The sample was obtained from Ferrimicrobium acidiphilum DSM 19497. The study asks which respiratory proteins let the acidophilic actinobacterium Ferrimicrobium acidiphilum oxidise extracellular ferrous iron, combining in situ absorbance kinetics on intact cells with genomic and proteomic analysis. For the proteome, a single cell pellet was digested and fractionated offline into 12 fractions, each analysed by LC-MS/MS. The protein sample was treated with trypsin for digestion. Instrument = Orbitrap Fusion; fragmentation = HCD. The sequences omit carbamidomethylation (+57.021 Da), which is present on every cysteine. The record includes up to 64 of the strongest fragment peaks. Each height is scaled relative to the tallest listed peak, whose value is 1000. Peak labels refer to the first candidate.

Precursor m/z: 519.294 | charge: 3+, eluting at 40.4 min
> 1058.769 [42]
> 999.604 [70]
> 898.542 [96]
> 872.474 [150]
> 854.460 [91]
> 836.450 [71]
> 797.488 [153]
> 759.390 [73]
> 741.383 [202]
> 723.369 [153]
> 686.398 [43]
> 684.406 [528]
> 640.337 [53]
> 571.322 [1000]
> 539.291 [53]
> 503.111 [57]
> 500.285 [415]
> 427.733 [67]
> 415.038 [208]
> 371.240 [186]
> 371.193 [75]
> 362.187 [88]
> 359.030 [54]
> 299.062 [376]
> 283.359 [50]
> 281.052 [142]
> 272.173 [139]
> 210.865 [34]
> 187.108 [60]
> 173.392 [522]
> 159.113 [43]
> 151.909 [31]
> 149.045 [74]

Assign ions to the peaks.
y2 +PR = 272.173, y3 +V = 371.240, y4 +E = 500.285, y5 +A = 571.322, y6 +I = 684.406, y7 +L = 797.488, y8 +T = 898.542, b2 +VS = 187.108, b8 = 759.390, b9 +L = 872.474, b7-H2O = 640.337, b8-H2O = 741.383, b9-H2O = 854.460, a2 = 159.113, AGEL internal = 371.193

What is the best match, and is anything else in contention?
VSAGELTTLIAEVPR [0.99]

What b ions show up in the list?
b2, b8 and b9.

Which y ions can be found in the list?
y2, y3, y4, y5, y6, y7 and y8.